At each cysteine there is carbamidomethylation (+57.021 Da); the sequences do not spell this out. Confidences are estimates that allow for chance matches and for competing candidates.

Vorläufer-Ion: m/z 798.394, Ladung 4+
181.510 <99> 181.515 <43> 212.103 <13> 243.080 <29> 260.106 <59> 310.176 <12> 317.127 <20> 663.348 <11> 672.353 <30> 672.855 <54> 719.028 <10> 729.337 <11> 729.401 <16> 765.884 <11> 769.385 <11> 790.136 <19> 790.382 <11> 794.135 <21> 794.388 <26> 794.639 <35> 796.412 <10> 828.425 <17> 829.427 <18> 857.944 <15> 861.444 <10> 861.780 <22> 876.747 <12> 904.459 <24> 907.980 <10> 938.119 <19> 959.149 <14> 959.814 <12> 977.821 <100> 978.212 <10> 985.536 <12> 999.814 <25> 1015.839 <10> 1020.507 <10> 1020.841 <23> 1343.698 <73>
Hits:
- MQGYEVTRAPEDVGNSIPNFKEGIFTYK (high)
Mods: none | Monoisotopic mass: 3189.5441 Da | Matched intensity: 60% | Bonds covered: 12 of 27 | Source protein: Uncharacterized protein (CHLRE_03g200700v5, A0A2K3DZF0) | Residues: 15-42 | Taxon: Chlamydomonas reinhardtii | Observed mass: 3189.547 Da
Ions assigned:
y2: 310.176
y8: 985.536
y11: 1343.698
y11(2+): 672.353
y14(2+): 829.427
y15(2+): 857.944
y19(3+): 719.028
y22(3+): 828.425
y23(3+): 861.444
y24(3+): 904.459
y26(3+): 977.821
y27(3+): 1020.507
b2: 260.106
b3: 317.127
y11-H2O(2+): 663.348
b2-NH3: 243.080
precursor-NH3(4+): 794.135
int(PN): 212.103
precursor-NH3(4+) 13C: 794.388
precursor-NH3(4+) 13C2: 794.639
y23(3+) 13C: 861.780
y27(3+) 13C: 1020.841

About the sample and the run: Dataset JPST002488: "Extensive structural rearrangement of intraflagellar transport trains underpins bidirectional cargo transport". The sample under study is from Chlamydomonas reinhardtii. Sample details: strain: CC-4422 (dhc1b-3, mt+); genotype: dhc1b-3 temperature-sensitive dynein-2 heavy chain mutant; material: cilia; treatment: 34 °C for 10 hours, in situ DSSO cross-linking; medium: Tris-acetate-phosphate (TAP); extract: DSSO cross-linked peptides, size exclusion chromatography fraction; fraction: SEC A4. Proteolysis: trypsin. The data come from Orbitrap Eclipse.